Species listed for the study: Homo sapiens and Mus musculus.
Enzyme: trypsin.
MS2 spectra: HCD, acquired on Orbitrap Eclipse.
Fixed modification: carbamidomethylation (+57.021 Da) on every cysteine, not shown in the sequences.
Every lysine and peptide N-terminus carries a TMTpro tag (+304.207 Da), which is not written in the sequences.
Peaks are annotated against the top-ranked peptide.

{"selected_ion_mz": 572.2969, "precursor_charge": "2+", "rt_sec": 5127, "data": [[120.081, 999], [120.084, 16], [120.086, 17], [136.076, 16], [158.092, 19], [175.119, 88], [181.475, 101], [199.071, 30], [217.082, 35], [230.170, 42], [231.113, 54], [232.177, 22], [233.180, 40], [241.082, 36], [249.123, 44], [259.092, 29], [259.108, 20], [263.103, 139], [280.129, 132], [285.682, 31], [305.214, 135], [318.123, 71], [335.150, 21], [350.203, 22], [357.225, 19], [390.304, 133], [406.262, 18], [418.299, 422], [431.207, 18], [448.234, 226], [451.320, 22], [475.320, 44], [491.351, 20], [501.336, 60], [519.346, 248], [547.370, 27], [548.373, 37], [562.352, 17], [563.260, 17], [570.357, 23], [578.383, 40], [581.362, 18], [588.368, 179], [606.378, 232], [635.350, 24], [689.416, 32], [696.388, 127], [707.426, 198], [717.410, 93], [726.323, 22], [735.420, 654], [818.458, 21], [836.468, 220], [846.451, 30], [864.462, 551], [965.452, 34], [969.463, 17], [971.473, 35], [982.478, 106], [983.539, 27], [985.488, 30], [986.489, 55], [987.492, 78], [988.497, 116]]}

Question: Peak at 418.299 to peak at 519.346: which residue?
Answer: Gap 101.047: threonine (T), residue mass 101.048.

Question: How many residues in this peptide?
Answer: Residue count: 7.

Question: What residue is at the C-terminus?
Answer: Asparagine, symbol N.

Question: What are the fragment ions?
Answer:
| m/z | ion |
|---|---|
| 280.129 | y2 |
| 418.299 | b1 |
| 519.346 | b2 |
| 606.378 | b3 |
| 735.420 | b4 |
| 864.462 | b5 |
| 263.103 | y2-NH3 |
| 501.336 | b2-H2O |
| 588.368 | b3-H2O |
| 717.410 | b4-H2O |
| 846.451 | b5-H2O |
| 390.304 | a1 |
| 491.351 | a2 |
| 578.383 | a3 |
| 707.426 | a4 |
| 836.468 | a5 |
| 199.071 | int SE-H2O |
| 217.082 | int SE |
| 241.082 | int EE-H2O |
| 259.092 | int EE |
| 120.081 | F immonium |
| 305.214 | whole tag |

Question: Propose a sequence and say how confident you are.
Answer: LTSEEFN
How sure: 95%

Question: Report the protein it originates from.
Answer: Calretinin (CALB2, P22676, Homo sapiens), residues 195 to 201 (not unique: other genes encoding it, 1).

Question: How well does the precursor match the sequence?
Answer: The deviation from the calculated m/z of 572.2963 is +1.1 ppm.